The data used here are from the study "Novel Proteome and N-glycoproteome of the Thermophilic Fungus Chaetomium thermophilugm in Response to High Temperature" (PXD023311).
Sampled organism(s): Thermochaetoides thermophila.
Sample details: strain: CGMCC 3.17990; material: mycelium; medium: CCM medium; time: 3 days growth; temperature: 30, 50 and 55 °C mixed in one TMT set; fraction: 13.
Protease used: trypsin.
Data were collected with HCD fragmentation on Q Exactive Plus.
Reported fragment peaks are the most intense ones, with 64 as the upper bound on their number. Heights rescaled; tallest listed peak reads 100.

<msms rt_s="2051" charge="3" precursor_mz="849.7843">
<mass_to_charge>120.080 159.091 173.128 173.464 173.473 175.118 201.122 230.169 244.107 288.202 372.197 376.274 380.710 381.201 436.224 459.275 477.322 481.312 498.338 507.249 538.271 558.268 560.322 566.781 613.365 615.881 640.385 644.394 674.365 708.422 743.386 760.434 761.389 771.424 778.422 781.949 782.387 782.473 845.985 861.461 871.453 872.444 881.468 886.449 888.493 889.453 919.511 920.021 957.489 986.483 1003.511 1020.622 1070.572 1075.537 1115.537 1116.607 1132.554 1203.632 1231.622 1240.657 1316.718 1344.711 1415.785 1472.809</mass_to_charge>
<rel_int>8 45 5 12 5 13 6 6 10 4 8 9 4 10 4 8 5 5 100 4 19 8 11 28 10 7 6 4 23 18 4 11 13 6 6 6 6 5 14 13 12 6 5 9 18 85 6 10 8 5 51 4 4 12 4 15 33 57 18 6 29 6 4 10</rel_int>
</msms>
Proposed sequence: (tmt)-GATTNSQWGVISLDQFDPILR
Certainty: very strong, 99%
Modifications: a TMT 6/10/11-plex tag on the N-terminus; Precursor mass error: -0.8 ppm; Intensity explained: 69%; Backbone bonds with an ion: 16 of 20; Protein's organism: Chaetomium thermophilum; Neutral mass: 2546.331 Da
Peak identities: y4 498.338 | b7 889.453 | y10 1203.632 | y8 1003.511 | immonium W 159.091 | b9 1132.554 | y11 1316.718 | b5 674.365 | y7 888.493 | b10 1231.622 | y9 1116.607 | a7 861.461 | y1 175.118 | b8 1075.537 | y6 760.434 | b4 560.322 | y5 613.365 | int. WG 244.107 | y13 1472.809 | b3 459.275 | immonium F 120.080 | int. IS 201.122 | whole tag 230.169 | b11 1344.711 | y4-NH3 481.312 | y8-NH3 986.483 | int. IS-CO 173.128 | b9-NH3 1115.537 | b6-H2O 743.386 | y2 288.202 | y12 1415.785